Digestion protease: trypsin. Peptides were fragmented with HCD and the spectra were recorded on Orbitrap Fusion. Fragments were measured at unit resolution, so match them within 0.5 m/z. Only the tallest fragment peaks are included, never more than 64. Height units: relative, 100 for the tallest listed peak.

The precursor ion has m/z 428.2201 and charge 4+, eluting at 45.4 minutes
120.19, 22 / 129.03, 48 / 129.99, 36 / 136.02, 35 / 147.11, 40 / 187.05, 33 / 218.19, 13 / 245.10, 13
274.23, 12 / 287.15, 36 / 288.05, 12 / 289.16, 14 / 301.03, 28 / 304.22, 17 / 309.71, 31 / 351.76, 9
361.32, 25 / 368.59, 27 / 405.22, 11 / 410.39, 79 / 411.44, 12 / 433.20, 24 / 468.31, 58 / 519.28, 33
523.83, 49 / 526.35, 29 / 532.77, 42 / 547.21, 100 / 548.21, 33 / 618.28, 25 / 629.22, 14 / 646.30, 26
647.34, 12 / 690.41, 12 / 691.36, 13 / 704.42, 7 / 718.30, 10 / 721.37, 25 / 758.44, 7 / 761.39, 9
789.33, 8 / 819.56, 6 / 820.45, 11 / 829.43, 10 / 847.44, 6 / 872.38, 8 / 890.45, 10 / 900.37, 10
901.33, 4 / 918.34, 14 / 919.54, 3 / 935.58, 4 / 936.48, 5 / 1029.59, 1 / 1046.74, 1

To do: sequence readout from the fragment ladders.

Precursor m/z 428.2201, charge 4+, neutral mass 1708.851 Da.

Start at 19.018 (water plus a proton) and follow the y series from the C-terminus:
y1 147.11: +128.09 = K/Q
y2 218.19: +71.08 = A
y3 289.16: +70.97 = A
y 721.37: +432.21 = a stretch of undetermined residues
y 820.45: +99.08 = V
y 935.58: +115.13 = D
The whole peptide (MH+) lies 774.28 above the last y ion, matching a stretch of undetermined residues

b series read N-terminus first; origin at a proton (1.007):
b2 304.22: +303.21 = a gap that fits F + R, or M(+15.99) + R (order open)
b3 433.20: +128.98 = E
b4 547.21: +114.01 = N
b5 646.30: +99.09 = V
b7 890.45: +244.15 = a gap that fits D + E, or F + P, or L/I + M, or M(+15.99) + P (order open)

b 646.30 plus y 935.58 differs from the neutral mass plus two protons by 128.99 = E

Reading, N- to C-terminus: [gap 303.21]ENVEDV[gap 432.21]AA(K/Q) (unresolved stretches are given as masses).

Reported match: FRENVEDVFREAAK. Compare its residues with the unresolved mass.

FR weighs 303.170, for the gap of 303.21.
FRE weighs 432.212, for the gap of 432.21.
Calculated mass 1708.853 Da; observed 1708.851 Da.

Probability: 99%
Identified fragments: 147.11 = y1 | 218.19 = y2 | 289.16 = y3 | 721.37 = y6 | 361.32 = y6++ | 820.45 = y7 | 935.58 = y8 | 468.31 = y8++ | 532.77 = y9++ | 304.22 = b2 | 433.20 = b3 | 547.21 = b4 | 646.30 = b5 | 890.45 = b7 | 129.03 = y1-H2O | 287.15 = b2-NH3 | 629.22 = b5-NH3 | 758.44 = b6-NH3 | 872.38 = b7-H2O | 405.22 = a3 | 519.28 = a4 | 618.28 = a5 | 274.23 = b4++ or y7+++ | 548.21 = b4 isotope | 647.34 = b5 isotope